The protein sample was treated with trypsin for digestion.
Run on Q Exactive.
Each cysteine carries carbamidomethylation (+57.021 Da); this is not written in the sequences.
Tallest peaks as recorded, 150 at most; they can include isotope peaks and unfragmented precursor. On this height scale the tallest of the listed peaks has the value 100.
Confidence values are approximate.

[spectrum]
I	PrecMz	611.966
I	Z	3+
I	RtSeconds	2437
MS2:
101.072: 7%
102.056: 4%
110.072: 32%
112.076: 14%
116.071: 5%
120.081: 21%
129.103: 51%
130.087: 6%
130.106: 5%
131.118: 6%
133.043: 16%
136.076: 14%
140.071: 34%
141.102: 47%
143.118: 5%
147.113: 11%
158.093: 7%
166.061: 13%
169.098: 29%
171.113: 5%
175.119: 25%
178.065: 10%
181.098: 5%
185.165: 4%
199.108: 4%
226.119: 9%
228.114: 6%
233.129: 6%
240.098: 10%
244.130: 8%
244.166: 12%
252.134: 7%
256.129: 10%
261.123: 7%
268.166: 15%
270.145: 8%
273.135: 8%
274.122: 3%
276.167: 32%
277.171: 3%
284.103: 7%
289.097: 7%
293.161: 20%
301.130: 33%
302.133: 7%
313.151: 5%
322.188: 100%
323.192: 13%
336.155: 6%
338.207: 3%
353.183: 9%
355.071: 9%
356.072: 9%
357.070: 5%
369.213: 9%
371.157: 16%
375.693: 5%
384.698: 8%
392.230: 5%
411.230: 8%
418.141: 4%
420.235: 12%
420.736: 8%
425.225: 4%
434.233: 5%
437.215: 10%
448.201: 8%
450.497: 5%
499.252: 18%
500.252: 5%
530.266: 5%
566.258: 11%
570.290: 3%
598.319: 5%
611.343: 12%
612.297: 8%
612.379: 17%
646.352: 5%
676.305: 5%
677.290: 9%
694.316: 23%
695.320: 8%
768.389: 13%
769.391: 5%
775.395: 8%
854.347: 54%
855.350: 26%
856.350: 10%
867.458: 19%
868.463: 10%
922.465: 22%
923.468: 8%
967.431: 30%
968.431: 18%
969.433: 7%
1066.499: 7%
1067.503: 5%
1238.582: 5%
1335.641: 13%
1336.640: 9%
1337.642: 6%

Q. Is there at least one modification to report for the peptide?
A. No modification to report.

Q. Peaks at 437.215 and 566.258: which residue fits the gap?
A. Gap of 129.043 observed, consistent with residue mass 129.043 for glutamate (E).

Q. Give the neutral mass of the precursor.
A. Taking the proton mass 1.00728 off the m/z and then multiplying by 3 gives 1832.876 Da.

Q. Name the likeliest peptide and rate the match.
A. PASDKPTAVICQEDFR (prob. 0.99)

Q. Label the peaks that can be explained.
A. 175.12 y1, 322.19 y2, 437.22 y3, 566.26 y4, 694.32 y5, 854.35 y6, 967.43 y7, 1066.50 y8, 1238.58 y10, 1335.64 y11, 169.10 b2, 256.13 b3, 371.16 b4, 499.25 b5, 768.39 b8, 384.70 b8++, 867.46 b9, 434.23 b9++, 158.09 y1-NH3, 676.31 y5-H2O, 677.29 y5-NH3, 375.69 b8-H2O++, 425.23 b9-H2O++, 141.10 a2, 143.12 internal-AV-CO, 171.11 internal-AV, 181.10 internal-PT-H2O, 199.11 internal-PT, 244.13 internal-DK, 252.13 internal-PTA-H2O, 270.15 internal-PTA, 274.12 internal-IC, 289.10 internal-CQ, 369.21 internal-PTAV, 418.14 internal-CQE, 101.07 immonium Q, 102.06 immonium E, 120.08 immonium F, 133.04 immonium C(cam), 323.19 y2 iso1, 500.25 b5 iso1, 695.32 y5 iso1, 769.39 b8 iso1, 855.35 y6 iso1, 856.35 y6 iso2, 868.46 b9 iso1, 968.43 y7 iso1, 969.43 y7 iso2, 1067.50 y8 iso1, 1336.64 y11 iso1, 1337.64 y11 iso2

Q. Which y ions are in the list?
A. y1, y2, y3, y4, y5, y6, y7, y8, y10 and y11.

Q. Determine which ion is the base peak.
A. At m/z 322.188 the ion is y2, which denotes the last 2 residues (FR), charge 1+.